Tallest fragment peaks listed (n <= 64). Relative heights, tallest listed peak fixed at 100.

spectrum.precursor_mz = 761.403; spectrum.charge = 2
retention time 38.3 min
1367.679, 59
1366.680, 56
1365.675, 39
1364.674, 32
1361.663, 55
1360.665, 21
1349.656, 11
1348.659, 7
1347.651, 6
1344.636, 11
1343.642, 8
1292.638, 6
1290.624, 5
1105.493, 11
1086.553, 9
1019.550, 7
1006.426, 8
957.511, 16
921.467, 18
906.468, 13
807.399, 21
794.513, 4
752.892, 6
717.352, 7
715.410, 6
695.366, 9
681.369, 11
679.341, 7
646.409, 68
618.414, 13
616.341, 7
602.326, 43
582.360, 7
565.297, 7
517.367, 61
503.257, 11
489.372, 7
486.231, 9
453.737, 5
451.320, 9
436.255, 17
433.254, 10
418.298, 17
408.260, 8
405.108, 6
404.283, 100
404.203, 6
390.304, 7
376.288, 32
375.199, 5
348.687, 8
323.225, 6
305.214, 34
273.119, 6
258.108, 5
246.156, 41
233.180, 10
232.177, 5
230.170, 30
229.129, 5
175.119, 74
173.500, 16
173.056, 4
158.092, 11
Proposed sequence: (+304.21)-MENQVLQEAR [very high]
Mods: a TMTpro tag on the N-terminus
Theoretical neutral mass: 1520.7942 Da
Intensity explained: 27%
Bond coverage: 9 of 9
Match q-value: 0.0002
Measured neutral mass: 1520.791 Da
Order not fixed by the main ion series: none
Fragment annotation: 158.092 [y1-NH3] | 175.119 [y1] | 229.129 [y2-NH3] | 246.156 [y2] | 305.214 [intact tag] | 375.199 [y3] | 408.260 [a1] | 436.255 [b1] | 486.231 [y4-NH3] | 503.257 [y4] | 565.297 [b2] | 616.341 [y5] | 679.341 [b3] | 715.410 [y6] | 752.892 [prec-NH3(2+)] | 807.399 [b4] | 906.468 [b5] | 957.511 [y8] | 1019.550 [b6] | 1086.553 [y9]
Further peaks fit a co-eluting peptide: (+304.21)-LVC(+57.02)EDVNVDR, 2+, precursor 761.90. Ions: 517.367 [b2] | 602.326 [y5] | 717.352 [y6] | 921.467 [b5] | 1006.426 [y8] | 1105.493 [y9]

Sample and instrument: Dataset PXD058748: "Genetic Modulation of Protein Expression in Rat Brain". Source species: Rattus norvegicus. Experimental condition: material: whole brain. Protein cleavage by trypsin. MS instrument: Orbitrap Fusion | fragmentation: HCD.